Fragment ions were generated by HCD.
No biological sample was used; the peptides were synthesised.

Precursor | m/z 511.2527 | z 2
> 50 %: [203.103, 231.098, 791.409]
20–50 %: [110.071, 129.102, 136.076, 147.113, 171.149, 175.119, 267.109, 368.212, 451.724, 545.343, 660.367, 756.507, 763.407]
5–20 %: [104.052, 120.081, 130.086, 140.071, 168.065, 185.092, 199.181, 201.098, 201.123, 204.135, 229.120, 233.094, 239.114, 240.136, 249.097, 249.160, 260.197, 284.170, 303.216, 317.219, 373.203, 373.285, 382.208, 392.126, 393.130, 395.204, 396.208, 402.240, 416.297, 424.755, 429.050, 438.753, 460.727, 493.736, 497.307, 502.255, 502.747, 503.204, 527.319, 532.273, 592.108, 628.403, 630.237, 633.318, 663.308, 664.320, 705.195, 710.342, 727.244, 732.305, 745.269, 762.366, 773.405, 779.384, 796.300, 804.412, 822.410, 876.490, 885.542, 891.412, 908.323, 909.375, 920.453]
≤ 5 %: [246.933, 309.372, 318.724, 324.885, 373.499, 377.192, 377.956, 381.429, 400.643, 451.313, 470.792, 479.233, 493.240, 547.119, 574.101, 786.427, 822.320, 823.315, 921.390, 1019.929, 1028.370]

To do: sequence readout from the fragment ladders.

The precursor at m/z 511.2527, charge 2+, has a neutral mass of 1020.491 Da.

y series, C-terminal residue first, counted from water plus a proton (19.018):
y1 147.113: +128.095 = K
y2 303.216: +156.103 = R
y3 416.297: +113.081 = L/I
y4 545.343: +129.046 = E
y5 660.367: +115.024 = D
y6 791.409: +131.042 = M
y7 920.453: +129.044 = E
MH+ exceeds the last y ion by 101.05, corresponding to T

The peptide comes out as TEMDEIRK, calculated mass 1020.491 Da. The masses do not tell L from I, so that choice is not read from the ladders.

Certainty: confident, 99%
Peak labels:
ion	m/z
y6	791.409
a2	203.103
b2	231.098
y1	147.113
y1-H2O	129.102
y5	660.367
y4	545.343
y7-H2O++	451.724
y1-NH3	130.086
y6++	396.208
p-H2O++	502.255
y3	416.297
y7	920.453
p-NH3++	502.747
immonium M	104.052
y7++	460.727
y2	303.216
y6-H2O	773.405